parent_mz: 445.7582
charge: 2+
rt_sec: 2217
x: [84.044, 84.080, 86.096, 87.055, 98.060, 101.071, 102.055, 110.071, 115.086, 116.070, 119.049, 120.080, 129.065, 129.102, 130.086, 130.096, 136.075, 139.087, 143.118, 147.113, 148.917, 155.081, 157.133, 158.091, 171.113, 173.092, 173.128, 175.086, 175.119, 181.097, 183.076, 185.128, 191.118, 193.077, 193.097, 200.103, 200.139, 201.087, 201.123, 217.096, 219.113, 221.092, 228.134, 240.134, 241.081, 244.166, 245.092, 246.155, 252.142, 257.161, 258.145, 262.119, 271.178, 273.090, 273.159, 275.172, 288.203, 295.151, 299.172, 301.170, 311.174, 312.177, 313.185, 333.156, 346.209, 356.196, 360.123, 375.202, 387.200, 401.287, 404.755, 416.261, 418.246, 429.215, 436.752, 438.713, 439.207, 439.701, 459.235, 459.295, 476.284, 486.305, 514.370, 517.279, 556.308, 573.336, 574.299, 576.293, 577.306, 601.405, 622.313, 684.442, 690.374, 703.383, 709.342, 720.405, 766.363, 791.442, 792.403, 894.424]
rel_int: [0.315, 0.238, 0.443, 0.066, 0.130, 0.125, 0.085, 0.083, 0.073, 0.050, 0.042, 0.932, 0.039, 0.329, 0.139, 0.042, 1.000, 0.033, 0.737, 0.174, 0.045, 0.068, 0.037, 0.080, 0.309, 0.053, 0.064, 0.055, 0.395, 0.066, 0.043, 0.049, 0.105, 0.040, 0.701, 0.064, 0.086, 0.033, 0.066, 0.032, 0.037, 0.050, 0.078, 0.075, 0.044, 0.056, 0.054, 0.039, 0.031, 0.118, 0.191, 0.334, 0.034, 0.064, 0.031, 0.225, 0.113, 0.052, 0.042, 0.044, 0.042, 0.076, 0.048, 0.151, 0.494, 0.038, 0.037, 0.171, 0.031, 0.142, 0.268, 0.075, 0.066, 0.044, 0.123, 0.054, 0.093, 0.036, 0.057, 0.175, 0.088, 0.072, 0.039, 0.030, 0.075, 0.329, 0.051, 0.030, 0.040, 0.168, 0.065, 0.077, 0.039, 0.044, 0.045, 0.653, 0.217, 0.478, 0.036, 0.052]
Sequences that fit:
1. VAFNIAQK - 0.99
PTMs: none
Molecular formula: C41H67N11O11
Matched intensity: 51%
Protein match: 3-isopropylmalate dehydrogenase (KIW84_058357, A0A9D5AM99)
Location: 216-223
Neutral mass: 889.502 Da
Stretches of unproven order: none
Assignments:
immonium F 120.080
a2+ 143.118
y6+ 720.405
y3+ 346.209
y7+ 791.442
immonium L/I 86.096
y1-H2O+ 129.102
y5+ 573.336
immonium Q-NH3 84.044
b2+ 171.113
immonium K-NH3 84.080
y2+ 275.172
y2-NH3+ 258.145
y4+ 459.295
y1+ 147.113
int FNI 375.202
int AFN 333.156
y1-NH3+ 130.086
immonium Q 101.071
parent-H2O++ 436.752
y2-H2O+ 257.161
y5-NH3+ 556.308
immonium N 87.055
int IAQ 313.185
y6-NH3+ 703.383
int NIA 299.172

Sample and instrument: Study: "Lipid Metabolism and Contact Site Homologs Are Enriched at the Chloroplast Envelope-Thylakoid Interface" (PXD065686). This sample is of Lathyrus oleraceus origin. The protease here was trypsin. MS used: Orbitrap Eclipse.